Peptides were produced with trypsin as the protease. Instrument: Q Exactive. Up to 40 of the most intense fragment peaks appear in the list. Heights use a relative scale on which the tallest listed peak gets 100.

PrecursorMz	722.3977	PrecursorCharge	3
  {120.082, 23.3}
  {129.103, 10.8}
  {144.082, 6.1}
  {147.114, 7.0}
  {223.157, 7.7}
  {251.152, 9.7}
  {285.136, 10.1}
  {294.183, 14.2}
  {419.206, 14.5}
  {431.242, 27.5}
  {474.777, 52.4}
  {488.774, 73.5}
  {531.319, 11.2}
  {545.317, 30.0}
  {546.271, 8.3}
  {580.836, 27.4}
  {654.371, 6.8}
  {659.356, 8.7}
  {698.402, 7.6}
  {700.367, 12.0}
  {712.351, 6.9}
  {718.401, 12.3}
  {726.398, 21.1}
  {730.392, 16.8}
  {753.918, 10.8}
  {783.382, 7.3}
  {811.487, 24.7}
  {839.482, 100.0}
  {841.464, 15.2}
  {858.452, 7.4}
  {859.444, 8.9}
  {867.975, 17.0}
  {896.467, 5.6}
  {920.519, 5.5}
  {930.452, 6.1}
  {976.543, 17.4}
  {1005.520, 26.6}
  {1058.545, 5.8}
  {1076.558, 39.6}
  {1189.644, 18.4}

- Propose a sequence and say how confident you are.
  {"FDRPPLLHLAFQALDHFK": 0.99}

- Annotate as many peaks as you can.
  147.114 is y1; 294.183 is y2; 431.242 is y3; 546.271 is y4; 659.356 is y5; 730.392 is y6; 858.452 is y7; 1005.520 is y8; 1076.558 is y9; 1189.644 is y10; 419.206 is b3; 726.398 is b6; 839.482 is b7; 976.543 is b8; 488.774 is b8++; 545.317 is b9++; 580.836 is b10++; 654.371 is b11++; 718.401 is b12++; 753.918 is b13++; 867.975 is b15++; 129.103 is y1-H2O; 1058.545 is y9-H2O; 698.402 is a6; 811.487 is a7; 223.157 is int(LH-CO); 251.152 is int(LH); 285.136 is int(HF); 120.082 is immonium F

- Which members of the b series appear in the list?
  b3, b6, b7, b8, b9, b10, b11, b12, b13 and b15.